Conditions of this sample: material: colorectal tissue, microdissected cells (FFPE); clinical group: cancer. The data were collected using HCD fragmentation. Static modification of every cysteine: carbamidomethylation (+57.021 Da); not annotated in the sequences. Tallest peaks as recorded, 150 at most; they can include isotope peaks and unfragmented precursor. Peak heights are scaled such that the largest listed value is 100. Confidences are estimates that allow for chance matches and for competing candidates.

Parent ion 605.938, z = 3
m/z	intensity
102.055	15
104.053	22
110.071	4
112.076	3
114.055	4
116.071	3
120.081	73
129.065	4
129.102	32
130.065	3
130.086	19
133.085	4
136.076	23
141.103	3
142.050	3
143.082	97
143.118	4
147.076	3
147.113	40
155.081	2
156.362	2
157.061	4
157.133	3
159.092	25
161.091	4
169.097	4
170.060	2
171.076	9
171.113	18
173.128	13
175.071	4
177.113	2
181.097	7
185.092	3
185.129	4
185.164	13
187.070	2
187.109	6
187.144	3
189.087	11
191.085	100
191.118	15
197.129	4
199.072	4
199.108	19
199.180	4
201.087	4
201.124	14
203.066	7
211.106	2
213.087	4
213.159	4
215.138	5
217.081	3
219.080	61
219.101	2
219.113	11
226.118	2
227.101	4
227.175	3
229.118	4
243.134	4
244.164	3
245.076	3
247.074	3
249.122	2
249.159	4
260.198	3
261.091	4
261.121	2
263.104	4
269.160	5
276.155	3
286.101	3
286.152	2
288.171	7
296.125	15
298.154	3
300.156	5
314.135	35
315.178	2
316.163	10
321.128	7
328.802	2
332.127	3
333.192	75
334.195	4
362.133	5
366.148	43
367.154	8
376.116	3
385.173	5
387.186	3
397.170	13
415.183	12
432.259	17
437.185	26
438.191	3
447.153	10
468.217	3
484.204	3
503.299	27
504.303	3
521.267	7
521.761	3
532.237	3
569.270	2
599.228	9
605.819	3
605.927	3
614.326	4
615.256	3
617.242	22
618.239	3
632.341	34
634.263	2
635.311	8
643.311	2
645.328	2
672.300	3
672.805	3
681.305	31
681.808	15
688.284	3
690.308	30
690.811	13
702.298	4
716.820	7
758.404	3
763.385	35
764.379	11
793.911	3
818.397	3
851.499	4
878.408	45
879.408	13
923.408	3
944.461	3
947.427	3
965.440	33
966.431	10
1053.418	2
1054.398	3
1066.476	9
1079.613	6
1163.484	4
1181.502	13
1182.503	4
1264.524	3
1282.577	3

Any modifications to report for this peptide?
No, none.

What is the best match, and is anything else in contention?
SMFAPTDTSDMEAVWK (99%)

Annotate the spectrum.
102.06: immonium E, 104.05: immonium M, 120.08: immonium F, 129.10: y(1)-H2O+, 130.09: y(1)-NH3+, 141.10: int(AP-CO), 143.12: int(AV-CO), 147.11: y(1)+, 159.09: immonium W, 161.09: int(TS-CO), 169.10: int(AP), 171.08: int(TS-H2O), 171.11: int(AV), 175.07: int(SD-CO), 181.10: int(PT-H2O), 189.09: int(TS), 191.09: a(2)+, 191.12: int(FA-CO), 199.07: int(TD-H2O), 199.11: int(PT), 201.09: int(EA), 203.07: int(SD), 217.08: int(TD), 219.08: b(2)+, 219.11: int(FA), 247.07: int(DM), 261.09: int(ME), 296.13: int(PTD-H2O), 300.16: int(EAV), 314.14: int(PTD), 316.16: y(2)-NH3+, 332.13: int(MEA), 333.19: y(2)+, 334.20: y(2)+ isotope, 366.15: b(3)+, 367.15: b(3)+ isotope, 376.12: int(DME), 385.17: int(APTD), 415.18: int(PTDT), 432.26: y(3)+, 437.19: b(4)+, 438.19: b(4)+ isotope, 447.15: int(DMEA), 503.30: y(4)+, 504.30: y(4)+ isotope, 614.33: y(5)-H2O+, 617.24: int(PTDTSD), 632.34: y(5)+, 681.31: y(12)-H2O++, 681.81: y(12)-H2O++ isotope, 690.31: y(12)++, 690.81: y(12)++ isotope, 716.82: y(13)-H2O++, 763.39: y(6)+, 878.41: y(7)+, 879.41: y(7)+ isotope, 947.43: y(8)-H2O+, 965.44: y(8)+, 1053.42: b(10)+

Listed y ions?
y1, y2, y3, y4, y5, y6, y7, y8 and y12.